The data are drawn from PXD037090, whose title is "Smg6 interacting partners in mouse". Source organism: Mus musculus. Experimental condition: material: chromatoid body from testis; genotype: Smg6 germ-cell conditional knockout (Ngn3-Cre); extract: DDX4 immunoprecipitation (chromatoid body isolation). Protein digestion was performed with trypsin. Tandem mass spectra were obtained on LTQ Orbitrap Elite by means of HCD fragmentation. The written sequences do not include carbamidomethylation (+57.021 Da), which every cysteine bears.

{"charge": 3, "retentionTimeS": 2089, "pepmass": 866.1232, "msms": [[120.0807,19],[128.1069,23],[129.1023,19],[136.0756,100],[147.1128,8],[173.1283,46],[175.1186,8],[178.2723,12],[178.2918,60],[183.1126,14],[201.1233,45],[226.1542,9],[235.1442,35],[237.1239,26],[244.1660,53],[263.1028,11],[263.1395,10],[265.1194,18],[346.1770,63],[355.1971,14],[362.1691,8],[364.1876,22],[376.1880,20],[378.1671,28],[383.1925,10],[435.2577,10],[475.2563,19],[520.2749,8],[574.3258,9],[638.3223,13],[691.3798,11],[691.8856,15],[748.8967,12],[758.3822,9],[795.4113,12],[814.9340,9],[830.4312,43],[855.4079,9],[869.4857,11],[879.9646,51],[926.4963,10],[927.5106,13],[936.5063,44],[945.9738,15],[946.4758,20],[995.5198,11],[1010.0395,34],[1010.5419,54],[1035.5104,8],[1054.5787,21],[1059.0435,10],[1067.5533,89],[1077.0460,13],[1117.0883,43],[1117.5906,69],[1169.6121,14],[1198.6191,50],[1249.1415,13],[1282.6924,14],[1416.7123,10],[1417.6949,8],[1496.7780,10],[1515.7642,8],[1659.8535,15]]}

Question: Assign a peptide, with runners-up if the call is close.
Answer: VTYVDFLVYDVLDQHRIFEPK - very strong, 99%

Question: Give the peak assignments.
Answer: imm F 120.08, y1-H2O 129.10, imm Y 136.08, y1 147.11, a2 173.13, b2-H2O 183.11, b2 201.12, y2-H2O 226.15, int. YV-CO 235.14, int. TY-CO 237.12, y2 244.17, int. DF 263.10, int. YV 263.14, int. TY 265.12, b3-H2O 346.18, y3-H2O 355.20, int. VDF 362.17, b3 364.19, int. DFL 376.19, int. YVD 378.17, int. VDFL 475.26, y4 520.27, y11^2 691.38, y11^2 iso1 691.89, y12^2 748.90, y13^2 830.43, y14^2 879.96, y15^2 936.51, y16^2 1010.04, y16^2 iso1 1010.54, y8 1054.58, y17-NH3^2 1059.04, y17^2 1067.55, y18^2 1117.09, y18^2 iso1 1117.59, y9 1169.61, y19^2 1198.62, y20^2 1249.14, y10 1282.69, y12 1496.78, y13 1659.85

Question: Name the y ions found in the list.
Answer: y1, y2, y4, y8, y9, y10, y11, y12, y13, y14, y15, y16, y17, y18, y19 and y20.

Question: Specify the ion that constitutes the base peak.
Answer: The ion imm Y accounts for m/z 136.0756: the immonium ion of tyrosine.

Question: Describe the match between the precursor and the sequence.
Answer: Theoretical m/z = 866.1197, thus error = +4.0 ppm.

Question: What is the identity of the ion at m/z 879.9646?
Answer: At m/z 879.9646 the ion is y14^2, which denotes the last 14 residues (VYDVLDQHRIFEPK), charge 2+.